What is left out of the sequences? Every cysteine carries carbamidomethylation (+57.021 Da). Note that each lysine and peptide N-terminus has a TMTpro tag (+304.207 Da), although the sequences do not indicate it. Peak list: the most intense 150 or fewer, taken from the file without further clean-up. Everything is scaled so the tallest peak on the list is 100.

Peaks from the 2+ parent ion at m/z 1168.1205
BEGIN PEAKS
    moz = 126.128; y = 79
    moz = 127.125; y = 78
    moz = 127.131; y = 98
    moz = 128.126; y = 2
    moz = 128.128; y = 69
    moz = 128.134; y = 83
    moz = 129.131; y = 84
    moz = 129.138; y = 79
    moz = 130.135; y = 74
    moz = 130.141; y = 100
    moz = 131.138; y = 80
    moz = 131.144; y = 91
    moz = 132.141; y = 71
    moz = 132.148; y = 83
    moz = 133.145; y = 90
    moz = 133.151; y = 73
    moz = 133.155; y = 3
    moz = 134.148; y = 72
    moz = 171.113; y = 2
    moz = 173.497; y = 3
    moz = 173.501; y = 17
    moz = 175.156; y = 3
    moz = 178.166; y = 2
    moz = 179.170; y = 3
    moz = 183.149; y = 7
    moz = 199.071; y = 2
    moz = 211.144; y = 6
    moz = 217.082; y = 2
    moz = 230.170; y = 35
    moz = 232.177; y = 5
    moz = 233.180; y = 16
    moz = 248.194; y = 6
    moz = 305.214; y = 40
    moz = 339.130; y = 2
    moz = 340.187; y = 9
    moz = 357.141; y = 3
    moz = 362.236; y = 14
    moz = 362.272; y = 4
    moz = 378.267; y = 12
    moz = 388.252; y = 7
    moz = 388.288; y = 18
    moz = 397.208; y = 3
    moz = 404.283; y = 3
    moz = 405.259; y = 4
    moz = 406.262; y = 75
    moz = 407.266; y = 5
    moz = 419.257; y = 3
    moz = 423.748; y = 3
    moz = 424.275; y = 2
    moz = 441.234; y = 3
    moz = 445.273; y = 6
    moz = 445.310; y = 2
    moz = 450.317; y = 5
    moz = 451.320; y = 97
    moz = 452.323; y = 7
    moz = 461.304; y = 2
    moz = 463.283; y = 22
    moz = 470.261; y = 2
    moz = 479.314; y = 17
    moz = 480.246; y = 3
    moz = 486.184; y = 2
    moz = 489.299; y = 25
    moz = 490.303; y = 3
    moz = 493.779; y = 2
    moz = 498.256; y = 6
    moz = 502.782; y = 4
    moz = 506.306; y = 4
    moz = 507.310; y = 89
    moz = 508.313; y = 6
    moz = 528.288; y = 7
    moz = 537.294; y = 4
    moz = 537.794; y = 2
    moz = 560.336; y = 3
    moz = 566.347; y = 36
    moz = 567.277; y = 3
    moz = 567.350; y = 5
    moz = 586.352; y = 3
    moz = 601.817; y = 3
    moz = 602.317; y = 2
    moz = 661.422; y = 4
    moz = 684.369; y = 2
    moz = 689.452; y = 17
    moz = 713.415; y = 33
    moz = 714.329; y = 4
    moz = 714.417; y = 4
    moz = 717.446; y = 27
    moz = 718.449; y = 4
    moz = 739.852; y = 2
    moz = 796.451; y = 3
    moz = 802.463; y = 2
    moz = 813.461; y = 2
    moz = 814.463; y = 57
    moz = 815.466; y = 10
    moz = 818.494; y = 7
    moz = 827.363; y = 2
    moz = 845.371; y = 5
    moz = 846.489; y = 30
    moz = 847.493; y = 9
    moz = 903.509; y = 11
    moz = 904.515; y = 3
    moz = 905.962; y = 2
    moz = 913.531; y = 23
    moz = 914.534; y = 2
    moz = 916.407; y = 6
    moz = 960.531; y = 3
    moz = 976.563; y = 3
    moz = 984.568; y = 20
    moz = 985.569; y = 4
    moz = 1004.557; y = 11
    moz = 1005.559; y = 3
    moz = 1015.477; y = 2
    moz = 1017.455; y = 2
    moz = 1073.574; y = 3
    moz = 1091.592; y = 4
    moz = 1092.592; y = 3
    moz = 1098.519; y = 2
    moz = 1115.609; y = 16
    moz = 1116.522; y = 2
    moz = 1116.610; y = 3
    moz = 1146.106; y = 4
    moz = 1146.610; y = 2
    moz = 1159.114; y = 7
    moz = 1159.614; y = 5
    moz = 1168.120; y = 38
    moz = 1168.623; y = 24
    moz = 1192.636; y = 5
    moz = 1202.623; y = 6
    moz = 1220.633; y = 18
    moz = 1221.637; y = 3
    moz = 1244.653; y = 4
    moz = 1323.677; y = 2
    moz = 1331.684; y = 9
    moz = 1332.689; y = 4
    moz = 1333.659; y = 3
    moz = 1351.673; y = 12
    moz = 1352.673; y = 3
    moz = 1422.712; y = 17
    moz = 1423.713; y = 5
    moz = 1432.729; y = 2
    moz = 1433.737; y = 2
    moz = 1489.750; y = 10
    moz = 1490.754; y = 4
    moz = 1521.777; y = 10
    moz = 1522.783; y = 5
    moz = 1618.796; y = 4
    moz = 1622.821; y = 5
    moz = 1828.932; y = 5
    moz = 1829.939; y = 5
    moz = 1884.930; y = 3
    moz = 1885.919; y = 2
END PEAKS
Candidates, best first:
- TTPLEGTSEMAVTFDK [99%]
Modifications: only the fixed ones | Molecular formula: C90[13C]14H169N19[15N]4O34S | Calculated monoisotopic mass: 2334.2274 Da | Intensity explained: 89% | Bonds covered: 14 of 15 | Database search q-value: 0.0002 | Protein: Complement C1q tumor necrosis factor-related protein 4 (C1qtnf4, A6HN85) | Taxon: Rattus norvegicus | Measured neutral mass: 2334.226 Da | Order not shown by the fragments: P3-L4
Identified fragments:
| m/z | ion |
|---|---|
| 130.141 | tag reporter |
| 127.131 | tag reporter |
| 451.320 | y1 |
| 131.144 | tag reporter |
| 133.145 | tag reporter |
| 507.310 | b2 |
| 129.131 | tag reporter |
| 132.148 | tag reporter |
| 128.134 | tag reporter |
| 131.138 | tag reporter |
| 126.128 | tag reporter |
| 129.138 | tag reporter |
| 127.125 | tag reporter |
| 406.262 | b1 |
| 130.135 | tag reporter |
| 133.151 | tag reporter |
| 134.148 | tag reporter |
| 132.141 | tag reporter |
| 128.128 | tag reporter |
| 814.463 | y4 |
| 305.214 | cleaved tag |
| 1168.120 | prec 2+ |
| 566.347 | y2 |
| 713.415 | y3 |
| 846.489 | b5 |
| 717.446 | b4 |
| 489.299 | b2-H2O |
| 1168.623 | prec 2+ isotope |
| 913.531 | y5 |
| 984.568 | y6 |
| 1220.633 | b9 |
| 479.314 | a2 |
| 689.452 | a4 |
| 1422.712 | b11 |
| 1115.609 | y7 |
| 1351.673 | b10 |
| 378.267 | a1 |
| 1004.557 | b7 |
| 903.509 | b6 |
| 1521.777 | b12 |
| 1489.750 | y11 |
| 815.466 | y4 isotope |
| 340.187 | PLE internal |
| 1331.684 | y9 |
| 847.493 | b5 isotope |
| 818.494 | a5 |
| 452.323 | y1 isotope |
| 183.149 | PL-CO internal |
| 1159.114 | prec-H2O 2+ |
| 1202.623 | b9-H2O |
| 498.256 | PLEGT internal |
| 508.313 | b2 isotope |
| 211.144 | PL internal |
| 1828.932 | y14 |
| 567.350 | y2 isotope |
| 1829.939 | y14 isotope |
| 1159.614 | prec-H2O 2+ isotope |
| 1423.713 | b11 isotope |
| 1522.783 | b12 isotope |
| 1192.636 | a9 |
| 1622.821 | b13 |
| 407.266 | b1 isotope |
| 714.417 | y3 isotope |
| 1244.653 | y8 |
| 1490.754 | y11 isotope |
| 985.569 | y6 isotope |
| 1332.689 | y9 isotope |
| 718.449 | b4 isotope |
| 1618.796 | y12 |
| 1091.592 | b8 |
| 1116.610 | y7 isotope |
| 586.352 | b3-H2O |
| 1333.659 | b10-H2O |
| 796.451 | y4-H2O |
| 1005.559 | b7 isotope |
| 1352.673 | b10 isotope |
| 904.515 | b6 isotope |
| 1884.930 | b15 |
| 133.155 | tag reporter |
| 1092.592 | b8 isotope |
| 1073.574 | b8-H2O |
| 397.208 | PLEG internal |
| 441.234 | TPLE internal |
| 490.303 | b2-H2O isotope |
| 1221.637 | b9 isotope |
| 976.563 | a7 |
| 1432.729 | y10 |
| 128.126 | tag reporter |
| 1885.919 | b15 isotope |
| 199.071 | SE-H2O internal |
| 914.534 | y5 isotope |
| 1323.677 | a10 |
| 217.082 | SE internal |
| 905.962 | y14-H2O 2+ |
| 1433.737 | y10 isotope |
| 171.113 | AV internal |

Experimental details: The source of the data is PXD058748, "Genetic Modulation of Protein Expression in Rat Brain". Source organism: Rattus norvegicus. The sample: material: whole brain. Enzymatic digestion was performed using trypsin. Spectra were acquired by HCD fragmentation; the instrument was Orbitrap Fusion.